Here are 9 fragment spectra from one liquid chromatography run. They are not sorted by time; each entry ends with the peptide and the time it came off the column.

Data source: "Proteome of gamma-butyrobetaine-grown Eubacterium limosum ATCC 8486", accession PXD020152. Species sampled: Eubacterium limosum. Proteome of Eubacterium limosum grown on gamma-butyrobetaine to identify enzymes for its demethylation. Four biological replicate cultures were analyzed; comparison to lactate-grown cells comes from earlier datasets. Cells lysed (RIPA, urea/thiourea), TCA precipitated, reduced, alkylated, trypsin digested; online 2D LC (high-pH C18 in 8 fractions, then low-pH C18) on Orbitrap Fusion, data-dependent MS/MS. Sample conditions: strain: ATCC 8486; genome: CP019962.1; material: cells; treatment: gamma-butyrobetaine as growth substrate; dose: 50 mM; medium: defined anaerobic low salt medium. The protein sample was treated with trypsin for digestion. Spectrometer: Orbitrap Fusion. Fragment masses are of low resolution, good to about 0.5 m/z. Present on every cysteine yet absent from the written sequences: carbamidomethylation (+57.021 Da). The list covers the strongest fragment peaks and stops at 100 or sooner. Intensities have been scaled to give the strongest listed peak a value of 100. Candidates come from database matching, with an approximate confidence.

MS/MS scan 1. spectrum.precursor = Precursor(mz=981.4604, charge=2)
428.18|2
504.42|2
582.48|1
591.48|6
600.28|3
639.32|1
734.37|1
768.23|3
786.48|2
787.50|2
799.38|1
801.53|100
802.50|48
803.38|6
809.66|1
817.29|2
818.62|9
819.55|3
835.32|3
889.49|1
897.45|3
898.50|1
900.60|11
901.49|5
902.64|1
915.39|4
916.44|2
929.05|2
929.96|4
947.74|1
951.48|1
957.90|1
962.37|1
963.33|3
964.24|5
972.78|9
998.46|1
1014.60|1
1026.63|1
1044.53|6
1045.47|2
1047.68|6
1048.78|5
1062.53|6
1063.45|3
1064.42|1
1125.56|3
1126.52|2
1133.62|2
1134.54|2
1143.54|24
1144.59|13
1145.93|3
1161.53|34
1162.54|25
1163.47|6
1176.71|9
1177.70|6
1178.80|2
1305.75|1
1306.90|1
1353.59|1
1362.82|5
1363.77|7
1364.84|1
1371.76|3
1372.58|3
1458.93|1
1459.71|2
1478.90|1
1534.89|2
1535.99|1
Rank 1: YYTGDGEEFVPLSSEIR
Match confidence: 99%
Explained peaks: 591.48 (y5) | 801.53 (y7) | 900.60 (y8) | 1047.68 (y9) | 1176.71 (y10) | 1362.82 (y12) | 1534.89 (y14) | 818.62 (y15^2+) | 600.28 (b5) | 786.48 (b7) | 915.39 (b8) | 1062.53 (b9) | 1161.53 (b10) | 1371.76 (b12) | 1459.71 (y13-H2O) | 897.45 (b8-H2O) | 1044.53 (b9-H2O) | 1143.54 (b10-H2O) | 972.78 (p-H2O^2+) | 802.50 (y7 iso1) | 898.50 (b8-H2O iso1) | 901.49 (y8 iso1) | 916.44 (b8 iso1) | 1045.47 (b9-H2O iso1) | 1048.78 (y9 iso1) | 1063.45 (b9 iso1) | 1144.59 (b10-H2O iso1) | 1162.54 (b10 iso1) | 1177.70 (y10 iso1) | 1372.58 (b12 iso1) | 1535.99 (y14 iso1)
RT (min): 32.1

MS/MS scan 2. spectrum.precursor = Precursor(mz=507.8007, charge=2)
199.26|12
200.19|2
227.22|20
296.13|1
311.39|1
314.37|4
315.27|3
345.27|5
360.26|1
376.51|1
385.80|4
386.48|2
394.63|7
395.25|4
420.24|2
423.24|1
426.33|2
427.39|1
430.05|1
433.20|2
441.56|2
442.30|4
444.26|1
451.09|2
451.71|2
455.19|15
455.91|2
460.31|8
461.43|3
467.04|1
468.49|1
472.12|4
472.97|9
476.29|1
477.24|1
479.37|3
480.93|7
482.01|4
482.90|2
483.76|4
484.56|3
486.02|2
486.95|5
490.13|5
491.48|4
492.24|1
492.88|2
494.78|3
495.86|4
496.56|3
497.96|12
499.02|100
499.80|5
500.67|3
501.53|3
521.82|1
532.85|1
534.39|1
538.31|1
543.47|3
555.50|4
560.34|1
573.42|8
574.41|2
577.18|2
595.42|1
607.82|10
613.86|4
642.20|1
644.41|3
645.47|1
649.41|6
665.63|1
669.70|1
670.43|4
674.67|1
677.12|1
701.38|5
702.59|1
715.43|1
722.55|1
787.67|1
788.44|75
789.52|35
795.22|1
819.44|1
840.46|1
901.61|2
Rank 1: LLSGALDGLR
Match confidence: 99%
Explained peaks: 345.27 (y3) | 460.31 (y4) | 573.42 (y5) | 644.41 (y6) | 701.38 (y7) | 788.44 (y8) | 227.22 (b2) | 670.43 (b7) | 199.26 (a2) | 499.02 (p-H2O^2+) | 574.41 (y5 iso1) | 645.47 (y6 iso1) | 789.52 (y8 iso1)
RT (min): 29.3

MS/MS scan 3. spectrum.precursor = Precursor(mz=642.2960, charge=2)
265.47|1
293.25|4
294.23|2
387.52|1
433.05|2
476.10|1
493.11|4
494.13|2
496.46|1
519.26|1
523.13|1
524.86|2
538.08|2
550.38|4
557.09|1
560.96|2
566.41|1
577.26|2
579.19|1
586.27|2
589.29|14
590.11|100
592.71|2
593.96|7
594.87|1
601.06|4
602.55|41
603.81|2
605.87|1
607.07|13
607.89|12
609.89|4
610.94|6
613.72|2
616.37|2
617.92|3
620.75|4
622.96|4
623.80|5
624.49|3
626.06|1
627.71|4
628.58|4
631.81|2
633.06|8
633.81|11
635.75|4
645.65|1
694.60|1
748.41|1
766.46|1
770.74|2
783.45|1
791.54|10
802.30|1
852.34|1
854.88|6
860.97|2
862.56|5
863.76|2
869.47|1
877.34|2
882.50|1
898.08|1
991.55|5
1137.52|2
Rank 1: YEEAPAM(+15.99)ISEK
Match confidence: 99%
Explained peaks: 791.54 (y7) | 862.56 (y8) | 991.55 (y9) | 560.96 (y10^2+) | 293.25 (b2) | 493.11 (b4) | 590.11 (b5) | 494.13 (b4 iso1) | 863.76 (y8 iso1)
RT (min): 22.3

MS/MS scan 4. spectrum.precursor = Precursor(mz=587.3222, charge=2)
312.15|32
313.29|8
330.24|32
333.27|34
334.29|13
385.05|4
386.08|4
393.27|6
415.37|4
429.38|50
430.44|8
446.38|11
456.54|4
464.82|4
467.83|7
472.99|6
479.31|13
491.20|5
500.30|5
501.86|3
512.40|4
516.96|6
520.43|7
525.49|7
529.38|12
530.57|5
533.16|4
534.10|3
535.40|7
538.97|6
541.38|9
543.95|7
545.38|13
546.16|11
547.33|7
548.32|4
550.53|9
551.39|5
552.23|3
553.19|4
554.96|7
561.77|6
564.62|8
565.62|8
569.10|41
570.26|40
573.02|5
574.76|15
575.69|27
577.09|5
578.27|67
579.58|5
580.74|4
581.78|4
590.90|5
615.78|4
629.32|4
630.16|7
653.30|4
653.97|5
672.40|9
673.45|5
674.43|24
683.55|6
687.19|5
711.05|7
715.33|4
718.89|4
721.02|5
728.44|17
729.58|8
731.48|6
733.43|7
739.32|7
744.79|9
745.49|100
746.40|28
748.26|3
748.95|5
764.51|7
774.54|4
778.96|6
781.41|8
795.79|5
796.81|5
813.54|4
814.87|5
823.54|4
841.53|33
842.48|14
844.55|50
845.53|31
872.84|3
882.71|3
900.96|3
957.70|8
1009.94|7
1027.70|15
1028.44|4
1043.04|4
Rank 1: DTLVAEVLGEK
Match confidence: 99%
Explained peaks: 333.27 (y3) | 446.38 (y4) | 545.38 (y5) | 674.43 (y6) | 745.49 (y7) | 844.55 (y8) | 957.70 (y9) | 479.31 (y9^2+) | 330.24 (b3) | 429.38 (b4) | 500.30 (b5) | 629.32 (b6) | 728.44 (b7) | 841.53 (b8) | 1027.70 (b10) | 312.15 (b3-H2O) | 823.54 (b8-H2O) | 578.27 (p-H2O^2+) | 430.44 (b4 iso1) | 729.58 (b7 iso1) | 746.40 (y7 iso1) | 842.48 (b8 iso1) | 845.53 (y8 iso1)
RT (min): 33.1

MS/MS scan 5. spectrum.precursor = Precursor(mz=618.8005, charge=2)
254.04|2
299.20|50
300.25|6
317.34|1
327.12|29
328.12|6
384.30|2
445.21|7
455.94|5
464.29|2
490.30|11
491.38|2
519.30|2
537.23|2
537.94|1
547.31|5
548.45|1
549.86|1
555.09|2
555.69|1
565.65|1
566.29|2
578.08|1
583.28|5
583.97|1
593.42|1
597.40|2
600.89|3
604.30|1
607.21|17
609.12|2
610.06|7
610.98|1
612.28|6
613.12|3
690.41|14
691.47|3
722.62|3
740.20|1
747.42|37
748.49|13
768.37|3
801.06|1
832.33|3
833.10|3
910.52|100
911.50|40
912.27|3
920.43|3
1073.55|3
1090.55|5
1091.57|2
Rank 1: YYYGPEFGIK
Match confidence: 99%
Explained peaks: 464.29 (y4) | 690.41 (y6) | 747.42 (y7) | 910.52 (y8) | 455.94 (y8^2+) | 1073.55 (y9) | 537.23 (y9^2+) | 327.12 (b2) | 490.30 (b3) | 547.31 (b4) | 920.43 (b7) | 1090.55 (b9) | 299.20 (a2) | 610.06 (p-H2O^2+) | 491.38 (b3 iso1) | 548.45 (b4 iso1) | 691.47 (y6 iso1) | 748.49 (y7 iso1) | 911.50 (y8 iso1) | 1091.57 (b9 iso1)
RT (min): 30.0

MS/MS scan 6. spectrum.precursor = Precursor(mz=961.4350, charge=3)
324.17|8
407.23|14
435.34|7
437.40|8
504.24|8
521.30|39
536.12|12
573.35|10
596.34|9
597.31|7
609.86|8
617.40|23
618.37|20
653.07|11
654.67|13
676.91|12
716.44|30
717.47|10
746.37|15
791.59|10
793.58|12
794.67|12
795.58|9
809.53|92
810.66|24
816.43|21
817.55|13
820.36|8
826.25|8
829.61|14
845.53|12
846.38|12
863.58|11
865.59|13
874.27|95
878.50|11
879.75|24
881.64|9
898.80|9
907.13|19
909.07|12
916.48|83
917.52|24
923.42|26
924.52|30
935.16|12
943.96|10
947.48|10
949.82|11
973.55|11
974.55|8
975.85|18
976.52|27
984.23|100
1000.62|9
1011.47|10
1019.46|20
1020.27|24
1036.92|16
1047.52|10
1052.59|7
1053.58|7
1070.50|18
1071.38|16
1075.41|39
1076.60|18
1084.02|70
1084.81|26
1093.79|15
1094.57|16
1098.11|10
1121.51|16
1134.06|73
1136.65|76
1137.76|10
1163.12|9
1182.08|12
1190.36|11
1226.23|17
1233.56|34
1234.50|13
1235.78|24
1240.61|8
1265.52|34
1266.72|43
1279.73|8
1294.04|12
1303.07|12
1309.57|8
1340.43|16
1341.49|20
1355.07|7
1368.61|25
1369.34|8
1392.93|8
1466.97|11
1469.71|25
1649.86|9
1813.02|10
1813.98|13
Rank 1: AGFEVLVEAGYEPESAYFECINEMK
Match confidence: 99%
Explained peaks: 407.23 (y3) | 521.30 (y4) | 923.42 (y7) | 1070.50 (y8) | 1233.56 (y9) | 653.07 (y10^2+) | 809.53 (y13^2+) | 874.27 (y14^2+) | 984.23 (y16^2+) | 1019.46 (y17^2+) | 1084.02 (y18^2+) | 1190.36 (y20^2+) | 617.40 (b6) | 716.44 (b7) | 845.53 (b8) | 916.48 (b9) | 973.55 (b10) | 1136.65 (b11) | 1265.52 (b12) | 746.37 (b14^2+) | 1649.86 (b16) | 907.13 (b17^2+) | 1303.07 (b23^2+) | 1052.59 (y8-H2O) | 1053.58 (y8-NH3) | 816.43 (b16-H2O^2+) | 1368.61 (b24^2+ or y23-H2O^2+) | 717.47 (b7 iso1) | 917.52 (b9 iso1) | 974.55 (b10 iso1) | 1071.38 (y8 iso1) | 1137.76 (b11 iso1) | 1234.50 (y9 iso1)
RT (min): 38.3

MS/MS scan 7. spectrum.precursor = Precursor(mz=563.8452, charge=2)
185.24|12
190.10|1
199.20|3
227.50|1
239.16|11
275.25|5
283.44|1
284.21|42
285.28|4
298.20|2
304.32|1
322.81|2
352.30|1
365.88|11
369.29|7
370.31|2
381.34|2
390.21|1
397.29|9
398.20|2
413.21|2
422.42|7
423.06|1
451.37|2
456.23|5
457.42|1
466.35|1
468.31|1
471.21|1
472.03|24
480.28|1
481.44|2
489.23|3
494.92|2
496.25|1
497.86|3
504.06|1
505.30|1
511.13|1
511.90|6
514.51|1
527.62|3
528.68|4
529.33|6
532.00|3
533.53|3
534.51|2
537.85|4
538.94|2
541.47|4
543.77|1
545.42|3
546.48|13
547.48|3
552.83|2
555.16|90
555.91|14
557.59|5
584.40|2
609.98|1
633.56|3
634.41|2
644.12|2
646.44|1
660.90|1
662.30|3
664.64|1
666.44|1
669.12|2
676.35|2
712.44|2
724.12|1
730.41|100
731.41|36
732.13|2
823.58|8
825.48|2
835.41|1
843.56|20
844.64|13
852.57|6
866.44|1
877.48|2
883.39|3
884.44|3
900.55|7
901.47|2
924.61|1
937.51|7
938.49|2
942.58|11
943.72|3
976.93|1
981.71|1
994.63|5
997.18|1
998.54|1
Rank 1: ALVIPGSVDKK
Match confidence: 99%
Explained peaks: 275.25 (y2) | 489.23 (y4) | 730.41 (y7) | 365.88 (y7^2+) | 843.56 (y8) | 422.42 (y8^2+) | 942.58 (y9) | 472.03 (y9^2+) | 185.24 (b2) | 284.21 (b3) | 397.29 (b4) | 852.57 (b9) | 712.44 (y7-H2O) | 369.29 (a4) | 555.16 (p-H2O^2+) | 398.20 (b4 iso1) | 731.41 (y7 iso1) | 844.64 (y8 iso1) | 943.72 (y9 iso1)
RT (min): 24.1

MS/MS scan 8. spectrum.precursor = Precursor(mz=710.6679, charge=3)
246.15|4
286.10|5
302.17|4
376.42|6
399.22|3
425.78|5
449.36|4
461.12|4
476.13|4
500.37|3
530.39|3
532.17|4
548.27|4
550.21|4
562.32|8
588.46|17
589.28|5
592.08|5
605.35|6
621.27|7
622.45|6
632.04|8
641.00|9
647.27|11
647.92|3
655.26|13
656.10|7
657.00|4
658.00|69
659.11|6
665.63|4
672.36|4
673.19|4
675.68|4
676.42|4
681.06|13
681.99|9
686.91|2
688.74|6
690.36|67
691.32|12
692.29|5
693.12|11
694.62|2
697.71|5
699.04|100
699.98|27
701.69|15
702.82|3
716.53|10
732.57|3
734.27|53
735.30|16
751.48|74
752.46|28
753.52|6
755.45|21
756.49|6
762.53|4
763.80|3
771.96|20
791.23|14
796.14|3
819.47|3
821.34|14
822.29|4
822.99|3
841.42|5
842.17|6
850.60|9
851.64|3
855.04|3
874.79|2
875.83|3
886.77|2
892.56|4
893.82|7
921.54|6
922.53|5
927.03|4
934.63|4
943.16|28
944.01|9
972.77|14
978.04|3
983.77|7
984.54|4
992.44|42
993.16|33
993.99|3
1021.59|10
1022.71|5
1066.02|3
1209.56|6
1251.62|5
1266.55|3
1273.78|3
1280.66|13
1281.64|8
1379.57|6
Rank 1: GEDFTALSADSDAVYDQVVK
Match confidence: 99%
Explained peaks: 246.15 (y2) | 588.46 (y5) | 751.48 (y6) | 850.60 (y7) | 921.54 (y8) | 562.32 (y10^2+) | 655.26 (y12^2+) | 699.04 (y13^2+) | 755.45 (y14^2+) | 791.23 (y15^2+) | 972.77 (y18^2+) | 302.17 (b3) | 449.36 (b4) | 550.21 (b5) | 621.27 (b6) | 734.27 (b7) | 821.34 (b8) | 892.56 (b9) | 1209.56 (b12) | 1280.66 (b13) | 641.00 (b13^2+) | 1379.57 (b14) | 690.36 (b14^2+) | 771.96 (b15^2+) | 943.16 (b18^2+) | 992.44 (b19^2+) | 716.53 (b7-H2O) | 632.04 (b13-H2O^2+) | 589.28 (y5 iso1) | 735.30 (b7 iso1) | 752.46 (y6 iso1) | 822.29 (b8 iso1) | 851.64 (y7 iso1) | 1281.64 (b13 iso1)
RT (min): 33.3

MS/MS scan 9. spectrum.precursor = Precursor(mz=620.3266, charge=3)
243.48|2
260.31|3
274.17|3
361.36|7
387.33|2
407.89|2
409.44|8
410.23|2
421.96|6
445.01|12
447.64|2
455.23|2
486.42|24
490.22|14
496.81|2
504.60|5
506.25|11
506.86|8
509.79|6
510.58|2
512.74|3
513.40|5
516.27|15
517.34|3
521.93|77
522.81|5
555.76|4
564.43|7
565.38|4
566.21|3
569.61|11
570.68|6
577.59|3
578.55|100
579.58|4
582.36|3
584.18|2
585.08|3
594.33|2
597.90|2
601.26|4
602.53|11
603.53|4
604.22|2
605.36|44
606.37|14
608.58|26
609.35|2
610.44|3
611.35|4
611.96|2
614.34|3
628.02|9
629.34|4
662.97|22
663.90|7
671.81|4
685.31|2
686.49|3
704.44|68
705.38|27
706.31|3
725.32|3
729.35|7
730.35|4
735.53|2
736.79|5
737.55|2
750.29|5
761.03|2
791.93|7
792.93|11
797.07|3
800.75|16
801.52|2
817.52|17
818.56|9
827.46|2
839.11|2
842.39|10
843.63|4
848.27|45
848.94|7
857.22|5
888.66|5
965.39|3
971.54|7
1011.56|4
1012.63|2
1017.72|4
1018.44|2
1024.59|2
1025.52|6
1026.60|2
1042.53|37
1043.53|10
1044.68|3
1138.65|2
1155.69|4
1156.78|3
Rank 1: QLTQEEIEAIVDETIK
Match confidence: 99%
Explained peaks: 260.31 (y2) | 361.36 (y3) | 490.22 (y4) | 605.36 (y5) | 704.44 (y6) | 817.52 (y7) | 445.01 (y8^2+) | 729.35 (b6) | 842.39 (b7) | 971.54 (b8) | 486.42 (b8^2+) | 1042.53 (b9) | 521.93 (b9^2+) | 1155.69 (b10) | 578.55 (b10^2+) | 628.02 (b11^2+) | 582.36 (b5-H2O) | 569.61 (b10-H2O^2+) | 848.27 (b15-H2O^2+) | 800.75 (b14^2+ or y14-H2O^2+) | 606.37 (y5 iso1) | 705.38 (y6 iso1) | 730.35 (b6 iso1) | 818.56 (y7 iso1) | 1043.53 (b9 iso1) | 1156.78 (b10 iso1)
RT (min): 37.1